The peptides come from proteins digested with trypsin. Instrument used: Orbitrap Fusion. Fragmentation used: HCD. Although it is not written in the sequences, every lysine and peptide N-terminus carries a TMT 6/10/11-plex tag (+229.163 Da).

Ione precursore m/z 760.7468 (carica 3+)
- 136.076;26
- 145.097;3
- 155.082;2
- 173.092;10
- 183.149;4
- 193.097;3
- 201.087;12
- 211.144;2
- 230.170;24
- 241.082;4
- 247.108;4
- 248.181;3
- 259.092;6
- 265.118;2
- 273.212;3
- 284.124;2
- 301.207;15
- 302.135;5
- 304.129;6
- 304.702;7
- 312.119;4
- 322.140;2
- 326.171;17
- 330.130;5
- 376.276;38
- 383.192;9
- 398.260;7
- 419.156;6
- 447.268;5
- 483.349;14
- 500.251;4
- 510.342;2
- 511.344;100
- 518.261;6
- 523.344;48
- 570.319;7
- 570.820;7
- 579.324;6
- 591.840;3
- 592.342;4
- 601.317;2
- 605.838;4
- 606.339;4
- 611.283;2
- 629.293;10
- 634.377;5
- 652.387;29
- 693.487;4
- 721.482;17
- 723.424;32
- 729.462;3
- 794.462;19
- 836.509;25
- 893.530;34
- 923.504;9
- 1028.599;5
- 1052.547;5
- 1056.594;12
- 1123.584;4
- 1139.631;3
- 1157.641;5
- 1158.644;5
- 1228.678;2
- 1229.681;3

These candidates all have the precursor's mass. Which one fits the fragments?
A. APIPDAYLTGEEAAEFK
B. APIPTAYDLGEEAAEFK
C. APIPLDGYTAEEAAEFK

Best fit: C
Matches among the b and y ions: 11 for A, 11 for B and 17 for C.

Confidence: 0.99
Fragment assignments: [(136.076, "imm(Y)"), (145.097, "TA-CO internal"), (155.082, "TA-H2O internal"), (173.092, "TA internal"), (183.149, "PI-CO internal"), (201.087, "AE internal"), (211.144, "PI internal"), (230.170, "tag ion"), (241.082, "EE-H2O internal"), (247.108, "YT-H2O internal"), (259.092, "EE internal"), (265.118, "YT internal"), (273.212, "a1"), (284.124, "TAE-H2O internal"), (301.207, "b1"), (302.135, "TAE internal"), (304.129, "GYT-H2O internal"), (312.119, "AEE-H2O internal"), (322.140, "GYT internal"), (326.171, "PLD internal"), (330.130, "AEE internal"), (376.276, "y1"), (383.192, "PLDG internal"), (398.260, "b2"), (483.349, "a3"), (511.344, "b3"), (518.261, "y7-NH3²⁺"), (523.344, "y2"), (634.377, "y3-H2O"), (652.387, "y3"), (693.487, "a5"), (721.482, "b5"), (723.424, "y4"), (794.462, "y5"), (836.509, "b6"), (893.530, "b7"), (923.504, "y6"), (1028.599, "a8"), (1052.547, "y7"), (1056.594, "b8"), (1123.584, "y8"), (1139.631, "b9-H2O"), (1157.641, "b9"), (1158.644, "b9 13C"), (1228.678, "b10"), (1229.681, "b10 13C")]